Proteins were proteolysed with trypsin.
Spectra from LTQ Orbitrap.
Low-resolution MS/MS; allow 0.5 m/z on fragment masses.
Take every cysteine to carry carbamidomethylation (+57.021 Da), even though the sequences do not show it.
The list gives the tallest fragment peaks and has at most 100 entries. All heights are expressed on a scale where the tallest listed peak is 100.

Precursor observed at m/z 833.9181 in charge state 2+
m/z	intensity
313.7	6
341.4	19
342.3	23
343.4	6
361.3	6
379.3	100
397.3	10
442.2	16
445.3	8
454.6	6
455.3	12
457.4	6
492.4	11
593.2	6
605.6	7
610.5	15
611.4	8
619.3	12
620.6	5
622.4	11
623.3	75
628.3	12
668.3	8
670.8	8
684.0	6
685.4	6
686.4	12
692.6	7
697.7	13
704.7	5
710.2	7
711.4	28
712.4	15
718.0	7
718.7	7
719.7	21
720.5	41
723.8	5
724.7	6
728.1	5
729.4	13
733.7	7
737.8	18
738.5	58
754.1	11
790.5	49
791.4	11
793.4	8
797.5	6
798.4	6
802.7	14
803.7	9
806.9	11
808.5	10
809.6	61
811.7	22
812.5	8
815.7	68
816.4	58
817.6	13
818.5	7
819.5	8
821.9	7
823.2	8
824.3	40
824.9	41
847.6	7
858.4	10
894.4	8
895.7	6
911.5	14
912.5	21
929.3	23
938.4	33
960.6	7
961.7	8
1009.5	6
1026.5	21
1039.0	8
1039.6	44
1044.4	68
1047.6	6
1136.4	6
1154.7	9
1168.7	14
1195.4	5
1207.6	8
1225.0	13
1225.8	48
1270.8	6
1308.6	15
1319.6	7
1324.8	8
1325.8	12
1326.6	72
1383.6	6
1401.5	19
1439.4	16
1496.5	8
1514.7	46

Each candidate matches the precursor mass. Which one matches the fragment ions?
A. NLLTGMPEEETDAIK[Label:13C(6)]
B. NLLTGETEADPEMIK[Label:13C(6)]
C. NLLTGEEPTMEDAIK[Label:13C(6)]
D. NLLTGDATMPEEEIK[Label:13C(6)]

Option B: NLLTGETEADPEMIK[Label:13C(6)].

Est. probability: 99%
Ion assignments: y3-H2O 379.3; y5 623.3; y12 1326.6; b10 1044.4; y7 809.6; y6 738.5; y11 1225.8; b14 1514.7; y9 1039.6; precursor-H2O(2+) 824.9; y13(2+) 720.5; y8 938.4; b7-H2O 711.4; b9 929.3; b10-H2O 1026.5; b9-NH3 912.5; b3 341.4; b13 1401.5; b4 442.2; y12-H2O 1308.6; b6-H2O 610.5; b7-H2O iso1 712.4; b9-H2O 911.5; y10 1168.7; b7 729.4; b6 628.3; y3 397.3; b8 858.4; y11-H2O 1207.6; b13-H2O 1383.6; b12 1270.8